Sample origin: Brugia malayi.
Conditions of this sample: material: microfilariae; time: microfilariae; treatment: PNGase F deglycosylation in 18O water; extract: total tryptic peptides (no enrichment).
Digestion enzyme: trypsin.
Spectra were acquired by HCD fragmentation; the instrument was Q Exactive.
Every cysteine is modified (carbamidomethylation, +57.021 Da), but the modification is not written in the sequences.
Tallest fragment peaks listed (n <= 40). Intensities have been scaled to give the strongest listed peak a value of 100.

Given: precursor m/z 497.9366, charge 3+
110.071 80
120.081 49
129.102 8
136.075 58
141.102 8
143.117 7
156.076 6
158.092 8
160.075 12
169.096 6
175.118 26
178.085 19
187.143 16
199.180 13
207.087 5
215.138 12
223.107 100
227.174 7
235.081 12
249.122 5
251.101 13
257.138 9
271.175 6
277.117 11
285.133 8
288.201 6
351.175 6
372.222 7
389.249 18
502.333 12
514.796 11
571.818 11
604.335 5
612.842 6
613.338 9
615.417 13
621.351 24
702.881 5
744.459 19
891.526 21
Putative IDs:
1) SYVNHFELITLR (prob. 99%)
Modifications: none; Chemical formula: C69H106N18O19; Calculated monoisotopic mass: 1490.7882 Da; Error: -0.1 ppm; Share of listed intensity explained: 86%; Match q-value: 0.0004; Stretches of unproven order: none
What each peak is: 223.107 is a2; 110.071 is imm(H); 136.075 is imm(Y); 120.081 is imm(F); 175.118 is y1; 621.351 is y10 2+; 891.526 is y7; 744.459 is y6; 389.249 is y3; 187.143 is internal-IT-CO; 199.180 is internal-LI-CO; 615.417 is y5; 251.101 is b2; 502.333 is y4; 215.138 is internal-IT; 571.818 is y9 2+; 514.796 is y8 2+; 277.117 is internal-FE; 257.138 is internal-HF-CO; 285.133 is internal-HF; 158.092 is y1-NH3; 372.222 is y3-NH3; 227.174 is internal-LI; 351.175 is internal-VNH; 288.201 is y2; 271.175 is y2-NH3; 612.842 is y10-NH3 2+; 702.881 is y11 2+; 249.122 is internal-FE-CO